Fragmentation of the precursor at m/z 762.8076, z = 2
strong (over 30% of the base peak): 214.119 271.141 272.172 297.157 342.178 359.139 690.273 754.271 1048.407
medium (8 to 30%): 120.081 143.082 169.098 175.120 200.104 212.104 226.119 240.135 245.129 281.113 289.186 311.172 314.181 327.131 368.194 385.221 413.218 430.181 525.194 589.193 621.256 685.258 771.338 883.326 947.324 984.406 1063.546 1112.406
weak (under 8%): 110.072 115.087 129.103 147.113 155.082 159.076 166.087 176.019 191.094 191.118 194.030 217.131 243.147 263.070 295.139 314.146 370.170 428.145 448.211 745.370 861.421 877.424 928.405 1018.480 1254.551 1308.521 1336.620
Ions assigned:
m/z 166.087: y1
m/z 281.113: y2
m/z 428.145: y3
m/z 754.271: y7
m/z 1112.406: y11
m/z 143.082: b2
m/z 214.119: b3
m/z 342.178: b5
m/z 413.218: b6
m/z 690.273: y7-64
m/z 1048.407: y11-64
m/z 861.421: b12-64
m/z 115.087: a2
m/z 314.181: a5
m/z 385.221: a6
m/z 200.104: int(AAG)
m/z 212.104: int(PGG)
m/z 226.119: int(GAP)
m/z 271.141: int(AAAG)
m/z 297.157: int(AGAP)
m/z 327.131: int(PGGD)
m/z 359.139: int(PGGM(+15.99))
m/z 589.193: int(PGGDM(+15.99)D)
m/z 120.081: imm. F
What it could be:
1. AAAAGAPGGM(+15.99)PGGDM(+15.99)DF (95%)
Chemical formula: C62H93N17O24S2 | Explained intensity: 62% | Source protein: Chaperonin GroEL (groL1, A0ABY3Z162) | Residues: 525-541 | Taxon: Streptomyces rimosus | Residues whose order the peaks leave open: A4-G5, P7-M10, P11-D14

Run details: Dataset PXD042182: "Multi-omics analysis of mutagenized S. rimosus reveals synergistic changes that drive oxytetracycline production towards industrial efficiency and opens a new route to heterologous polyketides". Sample: Streptomyces rimosus subsp. rimosus. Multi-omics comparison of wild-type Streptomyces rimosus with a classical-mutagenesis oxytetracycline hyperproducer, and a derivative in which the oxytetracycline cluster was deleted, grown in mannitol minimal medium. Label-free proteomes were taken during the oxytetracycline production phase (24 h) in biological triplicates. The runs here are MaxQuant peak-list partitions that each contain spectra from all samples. Digest: trypsin. Spectrometer: Q Exactive HF. Fragment m/z values are singly charged equivalents where a charge could be assigned, and as recorded otherwise.